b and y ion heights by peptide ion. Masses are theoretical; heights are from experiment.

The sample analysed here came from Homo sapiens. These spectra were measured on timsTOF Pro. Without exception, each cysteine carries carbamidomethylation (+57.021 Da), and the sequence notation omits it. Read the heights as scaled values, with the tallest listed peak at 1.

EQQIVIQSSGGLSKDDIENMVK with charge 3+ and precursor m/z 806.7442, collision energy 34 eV
[
* {910.957, 1.000} "y17^2+"
* {854.415, 0.821} "y16^2+"
* {960.491, 0.731} "y18^2+"
* {546.274, 0.473} "y9^2+"
* {711.404, 0.450} "b6"
* {377.222, 0.383} "y3"
* {598.320, 0.339} "b5"
* {790.385, 0.332} "y15^2+"
* {491.265, 0.320} "y4"
* {703.353, 0.313} "y13^2+"
* {1017.033, 0.303} "y19^2+"
* {1081.062, 0.300} "y20^2+"
* {839.462, 0.268} "b7"
* {499.251, 0.265} "b4"
* {386.167, 0.259} "b3"
* {963.445, 0.256} "y8"
* {589.790, 0.233} "y10^2+"
* {733.391, 0.233} "y6"
* {258.108, 0.227} "b2"
* {482.226, 0.227} "y8^2+"
* {674.842, 0.182} "y12^2+"
* {620.307, 0.179} "y5"
* {746.869, 0.134} "y14^2+"
* {964.484, 0.134} "b18^2+"
* {1091.540, 0.112} "y9"
* {1178.572, 0.109} "y10"
* {1021.505, 0.057} "b19^2+"
* {848.418, 0.029} "y7"
]

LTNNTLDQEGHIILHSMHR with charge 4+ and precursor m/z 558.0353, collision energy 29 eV
[
* {786.889, 1.000} "y13^2+"
* {503.784, 0.941} "y8^2+"
* {572.314, 0.920} "y9^2+"
* {530.250, 0.781} "y4"
* {893.477, 0.664} "y7"
* {443.225, 0.657} "b4"
* {843.431, 0.649} "y14^2+"
* {780.393, 0.643} "y6"
* {544.273, 0.635} "b5"
* {893.958, 0.584} "b16^2+"
* {600.825, 0.569} "y10^2+"
* {443.218, 0.547} "y3"
* {612.286, 0.540} "b11^2+"
* {729.375, 0.525} "y12^2+"
* {850.442, 0.518} "b15^2+"
* {667.309, 0.496} "y5"
* {334.158, 0.409} "y5^2+"
* {893.954, 0.358} "y15^2+"
* {1007.997, 0.241} "y17^2+"
* {1006.561, 0.197} "y8"
]

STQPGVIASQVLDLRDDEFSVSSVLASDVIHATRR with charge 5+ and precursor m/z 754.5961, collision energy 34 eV
[
* {756.418, 1.000} "y14^2+"
* {923.003, 0.628} "y17^2+"
* {619.852, 0.576} "y11^2+"
* {849.468, 0.450} "y16^2+"
* {484.275, 0.437} "y8^2+"
* {1036.518, 0.428} "b19^2+"
* {414.198, 0.407} "b4"
* {563.310, 0.398} "y10^2+"
* {783.436, 0.390} "b15^2+"
* {669.386, 0.372} "y12^2+"
* {712.902, 0.312} "y13^2+"
* {805.952, 0.303} "y15^2+"
* {683.372, 0.299} "b7"
* {1296.679, 0.299} "b13"
* {962.984, 0.255} "b18^2+"
* {527.791, 0.242} "y9^2+"
* {754.409, 0.216} "b8"
* {1068.568, 0.203} "b11"
* {969.500, 0.182} "b10"
* {570.288, 0.165} "b6"
* {1129.569, 0.156} "b21^2+"
* {841.441, 0.091} "b9"
* {1102.551, 0.091} "y20^2+"
]

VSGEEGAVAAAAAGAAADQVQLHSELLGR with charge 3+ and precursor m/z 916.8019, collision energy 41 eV
[
* {903.977, 1.000} "y18^2+"
* {1010.532, 0.931} "y21^2+"
* {1060.066, 0.726} "y22^2+"
* {800.378, 0.657} "b9"
* {871.416, 0.598} "b10"
* {674.383, 0.343} "y6"
* {502.214, 0.333} "b5"
* {729.341, 0.206} "b8"
]

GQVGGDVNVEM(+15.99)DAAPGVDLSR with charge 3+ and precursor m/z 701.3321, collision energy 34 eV
[
* {372.206, 1.000} "y7^2+"
* {743.405, 0.911} "y7"
* {814.442, 0.789} "y8"
* {646.352, 0.772} "y6"
* {589.330, 0.764} "y5"
* {1000.506, 0.659} "y10"
* {514.226, 0.650} "b6"
* {262.151, 0.642} "y2"
* {727.337, 0.585} "b8"
* {490.262, 0.561} "y4"
* {613.294, 0.553} "b7"
* {375.235, 0.463} "y3"
* {574.274, 0.390} "y11^2+"
* {955.448, 0.276} "b10"
]

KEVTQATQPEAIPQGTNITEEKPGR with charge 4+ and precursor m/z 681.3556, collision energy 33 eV
[
* {713.868, 1.000} "y13^2+"
* {329.182, 0.449} "b6^2+"
* {586.320, 0.408} "b5"
* {492.261, 0.389} "b9^2+"
* {258.145, 0.363} "b2"
* {556.783, 0.360} "b10^2+"
* {408.714, 0.330} "y7^2+"
* {1043.548, 0.322} "y9"
* {929.505, 0.311} "y8"
* {657.357, 0.300} "b6"
* {586.331, 0.292} "y5"
* {918.976, 0.281} "y17^2+"
* {329.193, 0.266} "y3"
* {886.463, 0.247} "b8"
* {840.434, 0.236} "b16^2+"
* {592.301, 0.221} "b11^2+"
* {665.341, 0.214} "y12^2+"
* {457.288, 0.191} "y4"
* {816.421, 0.150} "y7"
* {758.404, 0.127} "b7"
* {1201.617, 0.105} "y11"
* {1183.595, 0.090} "b11"
* {601.312, 0.082} "y11^2+"
* {715.373, 0.071} "y6"
* {870.450, 0.071} "y16^2+"
]

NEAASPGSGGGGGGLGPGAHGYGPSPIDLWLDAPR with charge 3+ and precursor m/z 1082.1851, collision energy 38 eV
[
* {343.209, 1.000} "y3"
* {315.130, 0.624} "b3"
* {386.167, 0.584} "b4"
* {961.481, 0.472} "y18^2+"
* {870.483, 0.456} "y7"
* {473.199, 0.208} "b5"
]

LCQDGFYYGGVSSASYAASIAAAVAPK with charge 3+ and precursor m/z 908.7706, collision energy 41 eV
[
* {827.499, 1.000} "y9"
* {517.208, 0.669} "b4"
* {627.382, 0.630} "y7"
* {898.536, 0.551} "y10"
* {414.271, 0.496} "y4"
* {920.976, 0.465} "y20^2+"
* {969.573, 0.417} "y11"
* {884.361, 0.402} "b7"
* {1290.705, 0.276} "y14"
* {485.308, 0.102} "y5"
]

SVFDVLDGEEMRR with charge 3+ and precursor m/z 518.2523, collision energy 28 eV
[
* {683.825, 1.000} "y11^2+"
* {446.701, 0.323} "y7^2+"
* {610.290, 0.273} "y10^2+"
* {552.777, 0.203} "y9^2+"
* {449.203, 0.136} "b4"
* {389.187, 0.125} "y6^2+"
* {733.359, 0.109} "y12^2+"
* {462.261, 0.099} "y3"
* {360.677, 0.084} "y5^2+"
* {591.303, 0.083} "y4"
* {1219.574, 0.083} "y10"
* {661.356, 0.075} "b6"
* {833.404, 0.074} "b8"
* {777.367, 0.058} "y6"
* {503.243, 0.057} "y8^2+"
* {1104.547, 0.052} "y9"
* {331.220, 0.048} "y2"
* {892.394, 0.011} "y7"
]